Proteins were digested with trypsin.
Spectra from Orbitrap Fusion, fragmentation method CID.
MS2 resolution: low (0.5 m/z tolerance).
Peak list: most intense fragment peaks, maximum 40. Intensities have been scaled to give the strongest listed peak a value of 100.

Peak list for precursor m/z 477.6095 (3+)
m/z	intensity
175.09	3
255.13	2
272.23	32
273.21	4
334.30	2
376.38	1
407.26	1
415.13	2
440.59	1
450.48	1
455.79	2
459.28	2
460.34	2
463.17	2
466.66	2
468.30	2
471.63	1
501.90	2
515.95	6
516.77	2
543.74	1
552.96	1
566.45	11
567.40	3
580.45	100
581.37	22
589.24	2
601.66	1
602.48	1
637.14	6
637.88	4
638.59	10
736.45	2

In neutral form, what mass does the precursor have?
Subtract 1.00728 from the m/z and multiply the result by 3: 1429.807 Da.

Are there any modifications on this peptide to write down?
Yes, it bears a TMT 6/10/11-plex tag on the N-terminus.

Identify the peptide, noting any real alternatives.
(+229.16)-RLPVFGMEPR
Posterior probability: 99%

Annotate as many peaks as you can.
b8(2+) 580.45
y2 272.23
b7(2+) 515.95
y1 175.09

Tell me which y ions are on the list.
y1 and y2.